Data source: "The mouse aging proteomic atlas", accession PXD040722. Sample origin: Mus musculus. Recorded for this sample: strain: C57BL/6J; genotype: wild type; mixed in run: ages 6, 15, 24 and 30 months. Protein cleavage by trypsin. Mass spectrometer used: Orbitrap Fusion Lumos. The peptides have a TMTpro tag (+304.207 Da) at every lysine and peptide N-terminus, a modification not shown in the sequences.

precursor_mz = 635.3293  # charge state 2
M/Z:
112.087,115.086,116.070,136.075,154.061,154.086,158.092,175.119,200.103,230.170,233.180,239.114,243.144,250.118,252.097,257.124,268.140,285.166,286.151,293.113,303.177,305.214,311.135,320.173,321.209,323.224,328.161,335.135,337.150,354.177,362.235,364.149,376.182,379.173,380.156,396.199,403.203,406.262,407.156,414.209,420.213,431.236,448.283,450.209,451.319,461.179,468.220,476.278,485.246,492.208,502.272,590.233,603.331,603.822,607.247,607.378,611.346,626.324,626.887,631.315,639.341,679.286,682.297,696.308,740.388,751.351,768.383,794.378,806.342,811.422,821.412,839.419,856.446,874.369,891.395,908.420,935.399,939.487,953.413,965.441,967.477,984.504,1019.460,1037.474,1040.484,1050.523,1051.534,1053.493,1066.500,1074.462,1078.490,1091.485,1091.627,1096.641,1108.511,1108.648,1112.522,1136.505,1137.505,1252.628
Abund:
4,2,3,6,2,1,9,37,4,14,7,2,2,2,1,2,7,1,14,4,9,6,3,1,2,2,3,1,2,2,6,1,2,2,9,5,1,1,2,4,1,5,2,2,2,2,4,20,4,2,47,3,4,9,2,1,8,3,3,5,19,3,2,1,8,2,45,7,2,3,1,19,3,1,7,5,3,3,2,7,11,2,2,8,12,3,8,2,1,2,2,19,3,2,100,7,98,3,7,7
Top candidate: GNYEAQQR - 99%
Modified residues: only the fixed ones; Chemical formula: C47[13C]7H85N15[15N]2O18; Matched intensity: 43%; Backbone bonds with an ion: 7 of 7; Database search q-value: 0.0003; Protein match: Serum amyloid A-4 protein (Saa4, P31532); Species: Mus musculus; Neutral mass: 1268.644 Da; Residues the ladder does not order: none
Ion assignments:
- y1, 175.12
- y2, 303.18
- y3, 431.24
- y4, 502.27
- y5, 631.32
- y6, 794.38
- y7, 908.42
- b1, 362.24
- b2, 476.28
- b3, 639.34
- b4, 768.38
- b5, 839.42
- b6, 967.48
- y1-NH3, 158.09
- y2-H2O, 285.17
- y2-NH3, 286.15
- y3-NH3, 414.21
- y4-NH3, 485.25
- y7-NH3, 891.40
- b4-NH3, 751.35
- b5-H2O, 821.41
- a2, 448.28
- a3, 611.35
- a4, 740.39
- a5, 811.42
- a6, 939.49
- precursor-H2O(2+), 626.32
- int(AQQ), 328.16
- int(YEA), 364.15
- int(NYE), 407.16
- int(YEAQ), 492.21
- immonium R-NH3, 112.09
- immonium Y, 136.08
- cleaved tag, 305.21